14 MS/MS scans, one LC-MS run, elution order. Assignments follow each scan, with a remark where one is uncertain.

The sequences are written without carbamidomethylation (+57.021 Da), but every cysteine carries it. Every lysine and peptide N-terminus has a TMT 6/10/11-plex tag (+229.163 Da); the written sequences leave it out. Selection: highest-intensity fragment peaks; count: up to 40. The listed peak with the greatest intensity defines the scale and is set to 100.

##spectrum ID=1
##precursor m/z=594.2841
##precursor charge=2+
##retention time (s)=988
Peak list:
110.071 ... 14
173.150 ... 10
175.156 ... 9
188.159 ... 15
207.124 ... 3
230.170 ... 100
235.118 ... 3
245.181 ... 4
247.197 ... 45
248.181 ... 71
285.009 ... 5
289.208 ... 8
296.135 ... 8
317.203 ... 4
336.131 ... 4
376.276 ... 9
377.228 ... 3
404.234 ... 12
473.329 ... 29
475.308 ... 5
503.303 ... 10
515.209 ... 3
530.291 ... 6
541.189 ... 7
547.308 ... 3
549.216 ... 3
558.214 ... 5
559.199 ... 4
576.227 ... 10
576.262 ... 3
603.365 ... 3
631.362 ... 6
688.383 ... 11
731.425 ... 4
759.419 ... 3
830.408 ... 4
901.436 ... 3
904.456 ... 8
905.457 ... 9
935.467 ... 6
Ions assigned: 317.203 (b1+ +S), 404.234 (b2+ +S), 503.303 (b3+ +V), 631.362 (b4+ +Q), 688.383 (b5+ +G), 759.419 (b6+ +A), 289.208 (a1+), 475.308 (a3+), 603.365 (a4+), 731.425 (a6+), 230.170 (intact tag)
Best hit: SSVQGAS[Phospho]SR (tentative, 45%); alternatively SSVQGASS[Phospho]R (tentative, 40%)
The site of the modification is ambiguous.
Protein's organism: Homo sapiens

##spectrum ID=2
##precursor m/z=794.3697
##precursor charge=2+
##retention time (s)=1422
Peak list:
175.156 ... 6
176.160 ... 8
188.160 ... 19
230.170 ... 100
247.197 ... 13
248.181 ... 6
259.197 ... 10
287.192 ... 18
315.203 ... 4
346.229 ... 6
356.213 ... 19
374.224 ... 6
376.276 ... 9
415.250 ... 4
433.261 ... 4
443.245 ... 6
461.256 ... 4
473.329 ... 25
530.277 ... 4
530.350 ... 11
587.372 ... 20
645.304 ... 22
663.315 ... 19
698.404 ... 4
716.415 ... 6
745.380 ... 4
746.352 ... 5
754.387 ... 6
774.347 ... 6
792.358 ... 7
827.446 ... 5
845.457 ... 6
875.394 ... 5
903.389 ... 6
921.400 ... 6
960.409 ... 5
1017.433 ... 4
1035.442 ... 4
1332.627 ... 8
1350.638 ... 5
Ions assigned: 376.276 (y1+ +K), 473.329 (y2+ +P), 530.350 (y3+ +G), 587.372 (y4+ +G), 716.415 (y5+ +E), 845.457 (y6+ +E), 287.192 (b1+ +G), 374.224 (b2+ +S), 461.256 (b3+ +S), 698.404 (y5-H2O+), 827.446 (y6-H2O+), 356.213 (b2-H2O+), 443.245 (b3-H2O+), 530.277 (b4-H3PO4+), 645.304 (b5-H3PO4+), 774.347 (b6-H3PO4+), 903.389 (b7-H3PO4+), 960.409 (b8-H3PO4+), 1017.433 (b9-H3PO4+), 259.197 (a1+), 346.229 (a2+), 433.261 (a3+), 745.380 (parent-H3PO4++), 230.170 (intact tag)
Best hit: GSSS[Phospho]DEEGGPK (good, 95%)
Mods: phosphorylation on S4 | Precursor error: +1.1 ppm | Backbone bonds with an ion: 9 of 10 | Protein's organism: Homo sapiens

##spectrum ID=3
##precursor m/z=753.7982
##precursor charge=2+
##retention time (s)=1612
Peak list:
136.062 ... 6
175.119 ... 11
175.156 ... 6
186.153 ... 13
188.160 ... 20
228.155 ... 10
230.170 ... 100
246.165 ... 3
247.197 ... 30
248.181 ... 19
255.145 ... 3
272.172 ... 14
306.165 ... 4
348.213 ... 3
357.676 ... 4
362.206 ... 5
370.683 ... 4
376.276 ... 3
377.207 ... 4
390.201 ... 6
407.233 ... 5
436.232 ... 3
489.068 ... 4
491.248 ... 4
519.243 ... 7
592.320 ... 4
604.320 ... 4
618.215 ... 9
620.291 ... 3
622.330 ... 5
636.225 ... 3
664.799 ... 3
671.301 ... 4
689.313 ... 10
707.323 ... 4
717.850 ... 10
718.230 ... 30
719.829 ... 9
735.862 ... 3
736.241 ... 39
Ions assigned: 175.119 (y1+ +R), 272.172 (y2+ +P), 390.201 (b1+ +C), 519.243 (b2+ +E), 620.291 (b3+ +T), 255.145 (y2-NH3+), 622.330 (y6-H3PO4+), 689.313 (b4-H3PO4+), 362.206 (a1+), 491.248 (a2+), 230.170 (intact tag)
Best hit: CETS[Phospho]PPSS[Phospho]PR (fair, 80%); alternatively CETS[Phospho]PPS[Phospho]SPR (speculative, 10%); alternatively CETSPPS[Phospho]S[Phospho]PR (speculative, 5%)
The site of the modification is ambiguous.

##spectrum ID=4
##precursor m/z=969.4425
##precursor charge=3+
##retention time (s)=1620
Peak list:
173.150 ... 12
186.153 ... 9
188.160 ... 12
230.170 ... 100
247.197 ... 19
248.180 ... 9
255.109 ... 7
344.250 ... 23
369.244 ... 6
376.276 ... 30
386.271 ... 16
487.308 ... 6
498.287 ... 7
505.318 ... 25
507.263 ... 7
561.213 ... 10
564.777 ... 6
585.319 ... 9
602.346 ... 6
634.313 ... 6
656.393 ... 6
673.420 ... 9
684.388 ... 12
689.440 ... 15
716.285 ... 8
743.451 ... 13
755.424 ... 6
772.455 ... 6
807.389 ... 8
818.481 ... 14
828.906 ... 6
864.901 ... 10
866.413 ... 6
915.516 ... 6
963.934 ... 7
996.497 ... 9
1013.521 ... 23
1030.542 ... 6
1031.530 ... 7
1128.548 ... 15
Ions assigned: 376.276 (y1+ +K), 505.318 (y2+ +E), 689.440 (y4+ +AI), 818.481 (y5+ +E), 386.271 (b1+ +R), 602.346 (b3+ +ES), 772.455 (b5+ +VA), 487.308 (y2-H2O+), 498.287 (b2-NH3+), 585.319 (b3-NH3+), 684.388 (b4-NH3+), 755.424 (b5-NH3+), 1013.521 (b8-H3PO4+), 507.263 (b8-H3PO4++), 1128.548 (b9-H3PO4+), 564.777 (b9-H3PO4++), 807.389 (b13-H3PO4++), 864.901 (b14-H3PO4++), 230.170 (intact tag)
Best hit: RESVAS[Phospho]GDDRAEEDM[Oxidation]DEAIEK (firm, 99%)
Mods: phosphorylation on S6 and oxidation on M15 | Precursor error: +0.1 ppm | Backbone bonds with an ion: 7 of 20 | Protein's organism: Homo sapiens

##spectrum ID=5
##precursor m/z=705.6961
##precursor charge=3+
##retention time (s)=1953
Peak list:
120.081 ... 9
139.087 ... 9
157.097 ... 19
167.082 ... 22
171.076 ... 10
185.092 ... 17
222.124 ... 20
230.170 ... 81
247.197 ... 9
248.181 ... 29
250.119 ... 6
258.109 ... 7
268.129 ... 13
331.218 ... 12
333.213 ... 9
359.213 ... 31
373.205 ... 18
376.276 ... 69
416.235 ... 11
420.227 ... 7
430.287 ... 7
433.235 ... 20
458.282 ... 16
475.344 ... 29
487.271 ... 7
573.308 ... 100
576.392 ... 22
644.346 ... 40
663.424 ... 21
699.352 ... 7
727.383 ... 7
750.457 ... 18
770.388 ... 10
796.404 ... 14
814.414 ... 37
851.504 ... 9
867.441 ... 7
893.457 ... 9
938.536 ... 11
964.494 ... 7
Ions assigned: 376.276 (y1+ +K), 475.344 (y2+ +V), 576.392 (y3+ +T), 663.424 (y4+ +S), 750.457 (y5+ +S), 851.504 (y6+ +T), 938.536 (y7+ +S), 359.213 (b1+ +E), 458.282 (b2+ +V), 573.308 (b3+ +D), 644.346 (b4+ +A), 727.383 (b5-H2O+), 814.414 (b6-H3PO4+), 331.218 (a1+), 430.287 (a2+), 157.097 (internal-PS-CO), 167.082 (internal-PS-H2O), 185.092 (internal-PS), 230.170 (intact tag)
Best hit: EVDATS[Phospho]PAPSTSSTVK (fair, 80%); alternatively EVDAT[Phospho]SPAPSTSSTVK (speculative, 5%)
The site of the modification is ambiguous.
Protein's organism: Homo sapiens

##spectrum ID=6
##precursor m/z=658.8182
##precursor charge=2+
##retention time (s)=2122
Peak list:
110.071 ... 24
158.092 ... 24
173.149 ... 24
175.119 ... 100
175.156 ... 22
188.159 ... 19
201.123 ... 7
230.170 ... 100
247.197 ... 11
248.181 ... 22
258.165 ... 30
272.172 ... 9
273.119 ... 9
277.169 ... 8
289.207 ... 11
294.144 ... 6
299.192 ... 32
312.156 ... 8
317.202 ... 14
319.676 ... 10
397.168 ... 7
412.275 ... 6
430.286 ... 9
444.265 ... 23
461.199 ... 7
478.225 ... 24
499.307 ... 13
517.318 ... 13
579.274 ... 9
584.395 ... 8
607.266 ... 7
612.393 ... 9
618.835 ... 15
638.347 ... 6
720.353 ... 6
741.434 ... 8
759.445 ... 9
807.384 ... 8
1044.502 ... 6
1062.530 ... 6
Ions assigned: 175.119 (y1+ +R), 478.225 (y4+ +STD), 607.266 (y5+ +E), 720.353 (y6+ +L), 807.384 (y7+ +S), 397.168 (b1+ +S[Phospho]), 158.092 (y1-NH3+), 273.119 (y2-NH3+), 461.199 (y4-NH3+), 412.275 (b2-H3PO4+), 499.307 (b3-H3PO4+), 579.274 (b3-H2O+), 612.393 (b4-H3PO4+), 741.434 (b5-H3PO4+), 230.170 (intact tag)
Best hit: S[Phospho]LSLESTDR (good, 90%); alternatively SLS[Phospho]LESTDR (speculative, 5%)
The site of the modification is ambiguous.
Mods: phosphorylation on S1 | Precursor error: -0.4 ppm | Backbone bonds with an ion: 6 of 8 | Protein's organism: Homo sapiens

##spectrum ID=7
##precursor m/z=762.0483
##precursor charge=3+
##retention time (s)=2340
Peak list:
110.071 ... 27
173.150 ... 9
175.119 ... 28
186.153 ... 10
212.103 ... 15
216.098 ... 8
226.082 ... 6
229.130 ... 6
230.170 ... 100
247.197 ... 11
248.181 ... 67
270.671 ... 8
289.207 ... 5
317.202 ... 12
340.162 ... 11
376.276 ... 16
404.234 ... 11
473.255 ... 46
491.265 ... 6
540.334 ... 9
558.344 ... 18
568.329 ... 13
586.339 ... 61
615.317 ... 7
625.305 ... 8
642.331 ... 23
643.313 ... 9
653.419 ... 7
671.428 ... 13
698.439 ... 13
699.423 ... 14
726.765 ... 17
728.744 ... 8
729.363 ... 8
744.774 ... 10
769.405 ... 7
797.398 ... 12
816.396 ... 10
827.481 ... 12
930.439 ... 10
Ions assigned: 175.119 (y1+ +R), 642.331 (y5+), 729.363 (y6+ +S), 816.396 (y7+ +S), 930.439 (y8+ +N), 317.202 (b1+ +S), 404.234 (b2+ +S), 797.398 (b5+ +S[Phospho]LI), 625.305 (y5-NH3+), 473.255 (b3-H3PO4+), 586.339 (b4-H3PO4+), 699.423 (b5-H3PO4+), 827.481 (b6-H3PO4+), 289.207 (a1+), 769.405 (a5+), 340.162 (internal-PNQ), 230.170 (intact tag)
Best hit: SSS[Phospho]LIQLTSQNSSPNQQR (good, 85%)
Mods: phosphorylation on S3 | Precursor error: +7.5 ppm | Backbone bonds with an ion: 8 of 17 | Protein's organism: Homo sapiens

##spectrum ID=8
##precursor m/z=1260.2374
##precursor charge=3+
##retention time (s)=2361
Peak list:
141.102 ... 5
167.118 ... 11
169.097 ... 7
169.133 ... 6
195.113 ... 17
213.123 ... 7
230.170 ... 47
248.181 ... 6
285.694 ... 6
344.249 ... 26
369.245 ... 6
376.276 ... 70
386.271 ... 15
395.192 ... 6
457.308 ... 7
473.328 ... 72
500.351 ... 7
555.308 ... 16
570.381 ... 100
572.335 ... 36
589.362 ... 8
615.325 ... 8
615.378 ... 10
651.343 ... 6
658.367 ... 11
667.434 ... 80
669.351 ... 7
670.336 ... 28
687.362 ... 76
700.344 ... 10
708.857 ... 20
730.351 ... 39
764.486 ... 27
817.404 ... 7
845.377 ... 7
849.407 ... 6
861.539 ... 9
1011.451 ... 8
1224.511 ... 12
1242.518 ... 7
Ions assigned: 376.276 (y1+ +K), 473.328 (y2+ +P), 570.381 (y3+ +P), 285.694 (y3++), 667.434 (y4+ +P), 764.486 (y5+ +P), 861.539 (y6+ +P), 386.271 (b1+ +R), 457.308 (b2+ +A), 572.335 (b3+ +D), 687.362 (b4+ +D), 651.343 (b9++), 708.857 (b10++ +D), 555.308 (b3-NH3+), 669.351 (b4-H2O+), 670.336 (b4-NH3+), 817.404 (b5-NH3+), 700.344 (b10-NH3++), 849.407 (b13-H3PO4++), 141.102 (internal-PA-CO), 167.118 (internal-PP-CO), 169.097 (internal-PA), 195.113 (internal-PP), 395.192 (internal-PAEP), 230.170 (intact tag)
Best hit: RADDFPVRDDPS[Phospho]DVT[Phospho]DEDEGPAEPPPPPK (good, 90%)
Mods: phosphorylation on S12 and phosphorylation on T15 | Precursor error: +1.3 ppm | Backbone bonds with an ion: 12 of 28 | Protein's organism: Homo sapiens

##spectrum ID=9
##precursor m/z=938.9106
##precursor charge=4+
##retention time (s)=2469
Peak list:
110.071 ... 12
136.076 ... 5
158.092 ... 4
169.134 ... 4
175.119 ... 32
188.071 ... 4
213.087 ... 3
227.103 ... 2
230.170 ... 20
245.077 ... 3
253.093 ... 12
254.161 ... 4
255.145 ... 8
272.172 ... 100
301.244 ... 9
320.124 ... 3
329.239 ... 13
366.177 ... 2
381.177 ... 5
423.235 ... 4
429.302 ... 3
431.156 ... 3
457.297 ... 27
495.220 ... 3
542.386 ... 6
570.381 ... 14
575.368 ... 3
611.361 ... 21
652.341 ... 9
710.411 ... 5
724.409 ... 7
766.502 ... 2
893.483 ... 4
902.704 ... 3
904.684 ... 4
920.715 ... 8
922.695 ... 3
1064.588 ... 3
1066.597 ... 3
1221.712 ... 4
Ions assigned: 175.119 (y1+ +R), 272.172 (y2+ +P), 329.239 (b1+ +V), 457.297 (b2+ +Q), 570.381 (b3+ +I), 766.502 (b5+ +PV), 1221.712 (b9+), 611.361 (b9++), 724.409 (b11++ +PE), 158.092 (y1-NH3+), 254.161 (y2-H2O+), 255.145 (y2-NH3+), 301.244 (a1+), 429.302 (a2+), 542.386 (a3+), 213.087 (internal-PD), 227.103 (internal-PE), 245.077 (internal-ED), 253.093 (internal-HD), 366.177 (internal-IHD), 495.220 (internal-EIHD), 652.341 (internal-PVSRPD), 110.071 (imm(H)), 136.076 (imm(Y)), 230.170 (intact tag)
Best hit: VQIPVSRPDPEPVSDNEEDS[Phospho]Y[Phospho]DEEIHDPR (speculative, 35%); alternatively VQIPVSRPDPEPVS[Phospho]DNEEDSY[Phospho]DEEIHDPR (speculative, 30%); alternatively VQIPVSRPDPEPVS[Phospho]DNEEDS[Phospho]YDEEIHDPR (speculative, 25%)
The site of the modification is ambiguous.
Protein's organism: Homo sapiens

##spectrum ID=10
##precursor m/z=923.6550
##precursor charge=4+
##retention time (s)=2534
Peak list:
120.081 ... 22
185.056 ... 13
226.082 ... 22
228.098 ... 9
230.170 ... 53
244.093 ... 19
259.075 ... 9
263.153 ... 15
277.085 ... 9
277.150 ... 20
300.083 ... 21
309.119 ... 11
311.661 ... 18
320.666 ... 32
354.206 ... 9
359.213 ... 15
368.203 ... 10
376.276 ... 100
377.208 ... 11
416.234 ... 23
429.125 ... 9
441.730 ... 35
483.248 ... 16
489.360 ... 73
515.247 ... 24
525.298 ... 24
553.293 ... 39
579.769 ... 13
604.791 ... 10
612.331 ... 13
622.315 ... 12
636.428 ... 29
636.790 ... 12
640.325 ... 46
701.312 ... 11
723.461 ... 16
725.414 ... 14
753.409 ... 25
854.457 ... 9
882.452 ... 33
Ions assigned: 376.276 (y1+ +K), 489.360 (y2+ +L), 636.428 (y3+ +F), 723.461 (y4+ +S), 359.213 (b1+ +E), 416.234 (b2+ +G), 553.293 (b3+ +H), 277.150 (b3++), 640.325 (b4+ +S), 320.666 (b4++), 753.409 (b5+ +L), 377.208 (b5++), 882.452 (b6+ +E), 441.730 (b6++), 515.247 (b7++ +M[Oxidation]), 579.769 (b8++ +E), 636.790 (b9++ +N), 701.312 (b10++ +E), 622.315 (b4-H2O+), 311.661 (b4-H2O++), 368.203 (b5-H2O++), 525.298 (a3+), 612.331 (a4+), 725.414 (a5+), 854.457 (a6+), 226.082 (internal-EN-H2O), 244.093 (internal-EN), 259.075 (internal-EM[Oxidation]-H2O), 277.085 (internal-EM[Oxidation]), 120.081 (imm(F)), 230.170 (intact tag)
Best hit: EGHSLEM[Oxidation]ENENLVENGADS[Phospho]DEDDNSFLK (good, 95%)
Mods: oxidation on M7 and phosphorylation on S19 | Precursor error: -0.4 ppm | Backbone bonds with an ion: 14 of 27 | Protein's organism: Homo sapiens

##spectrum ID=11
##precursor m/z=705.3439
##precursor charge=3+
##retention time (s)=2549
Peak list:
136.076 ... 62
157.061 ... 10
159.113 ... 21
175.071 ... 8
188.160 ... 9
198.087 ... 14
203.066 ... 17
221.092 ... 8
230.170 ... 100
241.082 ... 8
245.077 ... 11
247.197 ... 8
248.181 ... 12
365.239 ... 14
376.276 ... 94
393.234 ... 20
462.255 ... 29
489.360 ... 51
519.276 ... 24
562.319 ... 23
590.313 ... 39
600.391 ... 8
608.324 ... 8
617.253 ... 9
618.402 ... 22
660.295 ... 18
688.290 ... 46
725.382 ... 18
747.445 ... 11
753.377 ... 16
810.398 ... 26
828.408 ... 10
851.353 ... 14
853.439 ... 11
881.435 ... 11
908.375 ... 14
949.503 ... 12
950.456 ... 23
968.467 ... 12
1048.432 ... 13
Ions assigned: 376.276 (y1+ +K), 489.360 (y2+ +L), 618.402 (y3+ +E), 747.445 (y4+ +E), 949.503 (y6+ +SD), 393.234 (b1+ +Y), 617.253 (b3+ +S[Phospho]G), 688.290 (b4+ +A), 851.353 (b5+ +Y), 908.375 (b6+ +G), 600.391 (y3-H2O+), 462.255 (b2-H3PO4+), 519.276 (b3-H3PO4+), 590.313 (b4-H3PO4+), 753.377 (b5-H3PO4+), 810.398 (b6-H3PO4+), 881.435 (b7-H3PO4+), 968.467 (b8-H3PO4+), 1048.432 (b8-H2O+), 365.239 (a1+), 660.295 (a4+), 175.071 (internal-SD-CO), 203.066 (internal-SD), 221.092 (internal-YG), 245.077 (internal-DE), 136.076 (imm(Y)), 230.170 (intact tag)
Best hit: YS[Phospho]GAYGASVSDEELK (firm, 99%)
Mods: phosphorylation on S2 | Precursor error: +3.6 ppm | Backbone bonds with an ion: 10 of 14 | Protein's organism: Homo sapiens

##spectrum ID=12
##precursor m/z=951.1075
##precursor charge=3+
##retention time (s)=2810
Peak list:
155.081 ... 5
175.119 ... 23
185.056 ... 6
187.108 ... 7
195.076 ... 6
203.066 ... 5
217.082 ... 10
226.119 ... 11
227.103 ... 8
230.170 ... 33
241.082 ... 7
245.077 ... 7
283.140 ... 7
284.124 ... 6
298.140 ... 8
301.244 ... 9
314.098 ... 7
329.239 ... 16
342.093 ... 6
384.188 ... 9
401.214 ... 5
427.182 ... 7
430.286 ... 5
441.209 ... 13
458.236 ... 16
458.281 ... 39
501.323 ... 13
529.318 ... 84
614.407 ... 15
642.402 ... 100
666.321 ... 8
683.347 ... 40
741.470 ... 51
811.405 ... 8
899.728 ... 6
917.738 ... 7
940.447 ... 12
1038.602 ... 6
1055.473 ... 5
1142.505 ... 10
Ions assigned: 175.119 (y1+ +R), 401.214 (y3+ +PE), 458.236 (y4+ +G), 683.347 (y6+ +PQ), 811.405 (y7+ +Q), 940.447 (y8+ +E), 1055.473 (y9+ +D), 1142.505 (y10+ +S), 329.239 (b1+ +V), 458.281 (b2+ +E), 529.318 (b3+ +A), 642.402 (b4+ +I), 741.470 (b5+ +V), 384.188 (y3-NH3+), 441.209 (y4-NH3+), 666.321 (y6-NH3+), 1038.602 (b8-H3PO4+), 301.244 (a1+), 430.286 (a2+), 501.323 (a3+), 614.407 (a4+), 155.081 (internal-GP), 185.056 (internal-SD-H2O), 187.108 (internal-VS), 203.066 (internal-SD), 217.082 (internal-TD), 226.119 (internal-QP), 227.103 (internal-PE), 245.077 (internal-DE), 283.140 (internal-PQG), 284.124 (internal-GPE), 230.170 (intact tag)
Best hit: VEAIVIS[Phospho]DEETDVSDEQPQGPER (good, 85%); alternatively VEAIVISDEET[Phospho]DVSDEQPQGPER (speculative, 15%)
The site of the modification is ambiguous.
Mods: phosphorylation on S7 | Precursor error: -0.1 ppm | Backbone bonds with an ion: 13 of 22 | Protein's organism: Homo sapiens

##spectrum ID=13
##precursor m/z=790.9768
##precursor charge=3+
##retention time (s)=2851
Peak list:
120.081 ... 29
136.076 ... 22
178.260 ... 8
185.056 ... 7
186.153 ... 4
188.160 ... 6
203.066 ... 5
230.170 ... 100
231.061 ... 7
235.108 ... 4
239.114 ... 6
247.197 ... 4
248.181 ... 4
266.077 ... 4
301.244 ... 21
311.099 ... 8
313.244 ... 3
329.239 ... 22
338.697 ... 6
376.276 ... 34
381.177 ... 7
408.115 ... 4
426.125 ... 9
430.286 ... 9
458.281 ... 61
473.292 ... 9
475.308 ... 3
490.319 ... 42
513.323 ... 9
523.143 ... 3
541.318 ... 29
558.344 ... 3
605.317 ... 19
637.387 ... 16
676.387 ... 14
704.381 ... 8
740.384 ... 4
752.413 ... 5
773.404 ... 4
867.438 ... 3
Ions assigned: 376.276 (y1+ +K), 490.319 (y2+ +N), 637.387 (y3+ +F), 752.413 (y4+ +D), 867.438 (y5+ +D), 329.239 (b1+ +V), 458.281 (b2+ +E), 605.317 (b3+ +M[Oxidation]), 473.292 (y2-NH3+), 541.318 (b3-CH4SO+), 704.381 (b4-CH4SO+), 301.244 (a1+), 430.286 (a2+), 203.066 (internal-DD-CO), 231.061 (internal-DD), 120.081 (imm(F)), 136.076 (imm(Y)), 230.170 (intact tag)
Best hit: VEM[Oxidation]YS[Phospho]GS[Phospho]DDDDDFNK (tentative, 50%); alternatively VEM[Oxidation]Y[Phospho]SGS[Phospho]DDDDDFNK (speculative, 25%); alternatively VEM[Oxidation]Y[Phospho]S[Phospho]GSDDDDDFNK (speculative, 20%)
The site of the modification is ambiguous.
Protein's organism: Homo sapiens

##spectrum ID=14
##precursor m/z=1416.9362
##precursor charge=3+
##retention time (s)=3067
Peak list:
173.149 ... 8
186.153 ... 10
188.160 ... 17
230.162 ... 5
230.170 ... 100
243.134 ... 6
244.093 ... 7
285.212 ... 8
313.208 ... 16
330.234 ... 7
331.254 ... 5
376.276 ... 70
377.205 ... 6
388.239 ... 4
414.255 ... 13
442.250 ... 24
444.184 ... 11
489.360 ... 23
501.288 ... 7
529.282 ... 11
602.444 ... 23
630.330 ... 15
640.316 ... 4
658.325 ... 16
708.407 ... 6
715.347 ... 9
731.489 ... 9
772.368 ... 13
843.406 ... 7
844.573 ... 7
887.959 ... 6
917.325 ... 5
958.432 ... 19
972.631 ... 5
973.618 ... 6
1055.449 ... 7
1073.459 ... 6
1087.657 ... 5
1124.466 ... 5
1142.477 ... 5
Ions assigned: 376.276 (y1+ +K), 489.360 (y2+ +I), 602.444 (y3+ +L), 731.489 (y4+ +E), 844.573 (y5+ +L), 972.631 (y6+ +Q), 1087.657 (y7+ +D), 708.407 (y10++ +RGD), 244.093 (internal-EGG), 444.184 (internal-DRGD), 230.170 (intact tag)
Best hit: MES[Phospho]EGGADDSAEEGDLLDDDDNEDRGDDQLELIK (tentative, 40%); alternatively MESEGGADDS[Phospho]AEEGDLLDDDDNEDRGDDQLELIK (speculative, 15%)
The site of the modification is ambiguous.

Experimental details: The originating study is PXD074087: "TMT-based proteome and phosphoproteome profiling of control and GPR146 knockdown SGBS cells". Sample source (organism): Homo sapiens. Sample details: strain: SGBS; material: preadipocyte cells; extract: TiO2-enriched phosphopeptides; multiplexed conditions: control and GPR146 knockdown, 3 replicates each. The sample was digested using trypsin. Data were collected with HCD fragmentation on Orbitrap Fusion Lumos.